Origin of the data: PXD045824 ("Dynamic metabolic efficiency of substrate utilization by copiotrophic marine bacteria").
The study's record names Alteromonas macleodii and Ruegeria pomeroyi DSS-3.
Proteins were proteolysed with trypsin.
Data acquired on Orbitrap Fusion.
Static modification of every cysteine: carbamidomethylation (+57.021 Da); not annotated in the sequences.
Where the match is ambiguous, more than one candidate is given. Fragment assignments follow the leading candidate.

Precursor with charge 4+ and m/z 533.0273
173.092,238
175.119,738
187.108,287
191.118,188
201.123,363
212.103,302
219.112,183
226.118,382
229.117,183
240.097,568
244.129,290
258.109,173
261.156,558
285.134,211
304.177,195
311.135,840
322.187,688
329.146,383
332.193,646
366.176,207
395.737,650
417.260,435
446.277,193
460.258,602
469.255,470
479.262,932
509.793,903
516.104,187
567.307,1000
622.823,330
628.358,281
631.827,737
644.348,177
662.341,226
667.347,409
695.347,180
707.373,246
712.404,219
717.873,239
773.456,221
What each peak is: 175.119 [y1 +R], 395.737 [y7(2+)], 460.258 [y8(2+) +E], 509.793 [y9(2+) +V], 567.307 [y10(2+) +D], 631.827 [y11(2+) +E], 667.347 [y12(2+) +A], 717.873 [y13(2+) +T], 322.187 [b3 +ALH], 469.255 [b4 +F], 695.347 [b6 +PE], 622.823 [y11-H2O(2+)], 304.177 [b3-H2O], 173.092 [TA internal], 191.118 [FA-CO internal], 201.123 [VE-CO internal], 219.112 [FA internal], 229.117 [VE internal], 285.134 [HF internal]
Peptide call: ALHFPETAEDVEGFAALRR [99%]
Modified residues: none; Monoisotopic mass: 2128.0702 Da; From protein: Uncharacterized protein (SPO0311, Q5LXA5)